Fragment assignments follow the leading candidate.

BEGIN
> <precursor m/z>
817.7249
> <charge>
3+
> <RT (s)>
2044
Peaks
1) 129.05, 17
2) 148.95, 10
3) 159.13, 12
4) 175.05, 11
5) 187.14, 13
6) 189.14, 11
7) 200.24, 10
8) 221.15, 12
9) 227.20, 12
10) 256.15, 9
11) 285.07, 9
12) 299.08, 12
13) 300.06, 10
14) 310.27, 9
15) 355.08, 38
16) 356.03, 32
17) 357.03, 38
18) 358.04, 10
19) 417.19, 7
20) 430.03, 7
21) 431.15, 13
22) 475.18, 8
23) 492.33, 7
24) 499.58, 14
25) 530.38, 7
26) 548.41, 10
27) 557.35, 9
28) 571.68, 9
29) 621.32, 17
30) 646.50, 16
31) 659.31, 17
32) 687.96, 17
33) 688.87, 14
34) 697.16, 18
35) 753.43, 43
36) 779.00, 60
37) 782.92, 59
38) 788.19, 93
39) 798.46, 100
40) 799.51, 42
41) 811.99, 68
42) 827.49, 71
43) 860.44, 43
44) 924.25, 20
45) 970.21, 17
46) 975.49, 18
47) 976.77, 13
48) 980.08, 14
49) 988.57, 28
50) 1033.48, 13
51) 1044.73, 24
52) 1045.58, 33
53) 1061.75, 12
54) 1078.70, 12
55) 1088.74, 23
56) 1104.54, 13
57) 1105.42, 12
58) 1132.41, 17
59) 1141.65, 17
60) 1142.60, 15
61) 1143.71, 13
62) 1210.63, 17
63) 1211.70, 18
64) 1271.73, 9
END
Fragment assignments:
m/z 189.14: y2 +VA
m/z 860.44: y8
m/z 975.49: y9 +D
m/z 1104.54: y10 +E
m/z 621.32: y11++ +H
m/z 779.00: y14++ +EGE
m/z 827.49: y15++ +P
m/z 285.07: b2 +RQ
m/z 798.46: b7
m/z 1210.63: b11
m/z 988.57: b17++
m/z 697.16: b18+++ +I
m/z 1088.74: b19++ +S
m/z 1132.41: b20++ +S
m/z 788.19: b21+++ +V
m/z 129.05: a1
m/z 811.99: precursor-H2O+++
m/z 799.51: b7 M+1
Ranked matches:
#1 RQPLMGDPEGEHEDQKQISSVA [0.99]
PTMs: none
Molecular formula: C101H163N31O38S
Precursor mass error: +1.3 ppm
Explained intensity: 47%
Backbone bonds with an ion: 12 of 21
Measured neutral mass: 2450.153 Da
Residues the ladder does not order: R1-Q2, P3-D7, E9-E11, Q15-Q17

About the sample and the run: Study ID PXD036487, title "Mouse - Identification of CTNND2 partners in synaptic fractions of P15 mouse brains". The specimen is from Mus musculus. Conditions of this sample: strain: Swiss; material: brain synaptic membrane fraction; time: postnatal day 15. The enzyme used for digestion was trypsin. Which instrument and fragmentation? Orbitrap Fusion and HCD. Fragments were measured at unit resolution, so match them within 0.5 m/z.